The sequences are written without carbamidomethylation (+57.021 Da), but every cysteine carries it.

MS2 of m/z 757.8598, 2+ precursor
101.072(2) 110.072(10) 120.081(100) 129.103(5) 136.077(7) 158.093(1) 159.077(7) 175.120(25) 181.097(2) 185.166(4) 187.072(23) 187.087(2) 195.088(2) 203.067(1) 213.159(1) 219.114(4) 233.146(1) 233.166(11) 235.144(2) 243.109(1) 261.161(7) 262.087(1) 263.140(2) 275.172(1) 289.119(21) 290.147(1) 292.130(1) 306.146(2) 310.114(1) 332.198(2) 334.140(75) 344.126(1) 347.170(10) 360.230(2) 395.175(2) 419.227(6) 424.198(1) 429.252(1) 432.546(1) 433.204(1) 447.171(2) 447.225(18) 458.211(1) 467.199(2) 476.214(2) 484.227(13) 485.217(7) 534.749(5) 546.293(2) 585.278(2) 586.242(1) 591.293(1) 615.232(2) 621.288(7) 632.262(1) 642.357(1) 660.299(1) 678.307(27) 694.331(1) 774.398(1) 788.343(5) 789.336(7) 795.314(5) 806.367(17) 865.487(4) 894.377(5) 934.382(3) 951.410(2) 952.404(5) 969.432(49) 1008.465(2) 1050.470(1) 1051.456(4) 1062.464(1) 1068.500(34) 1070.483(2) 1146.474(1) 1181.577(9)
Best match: DAFIVYQGHHGDR
How sure: almost certain
Formula: C67H95N21O20 | Matched intensity: 86% | From protein: NADH-ubiquinone oxidoreductase 78 kDa subunit, mitochondrial (nuo78, P24918) | Organism: Neurospora crassa | Order taken from the database: D1-A2
Labelled peaks: 175.120 = y1 +R | 290.147 = y2 +D | 347.170 = y3 +G | 484.227 = y4 +H | 621.288 = y5 +H | 678.307 = y6 +G | 806.367 = y7 +Q | 969.432 = y8 +Y | 485.217 = y8²⁺ | 1068.500 = y9 +V | 534.749 = y9²⁺ | 1181.577 = y10 +I | 591.293 = y10²⁺ | 187.072 = b2 +DA | 334.140 = b3 +F | 447.225 = b4 +I | 546.293 = b5 +V | 158.093 = y1-NH3 | 467.199 = y4-NH3 | 660.299 = y6-H2O | 789.336 = y7-NH3 | 395.175 = y7-NH3²⁺ | 951.410 = y8-H2O | 952.404 = y8-NH3 | 476.214 = y8-H2O²⁺ | 159.077 = a2 | 306.146 = a3 | 419.227 = a4 | 185.166 = int. IV-CO | 195.088 = int. GH | 213.159 = int. IV | 219.114 = int. AF | 233.166 = int. FI-CO | 235.144 = int. VY-CO | 261.161 = int. FI | 263.140 = int. VY | 292.130 = int. YQ | 310.114 = int. HGD | 332.198 = int. AFI | 360.230 = int. FIV | 447.171 = int. HHGD | 101.072 = imm. Q | 110.072 = imm. H | 120.081 = imm. F | 136.077 = imm. Y

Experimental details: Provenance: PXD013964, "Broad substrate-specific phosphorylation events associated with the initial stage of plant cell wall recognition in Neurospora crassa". Organism(s): Neurospora crassa. Sample details: strain: FGSC 2489; genotype: wild type; medium: Vogel's salts, pre-grown on 2% sucrose; treatment: cellobiose; dose: 0.5%; time: 2 minute. For digestion, trypsin was used. The spectra were recorded on Q Exactive.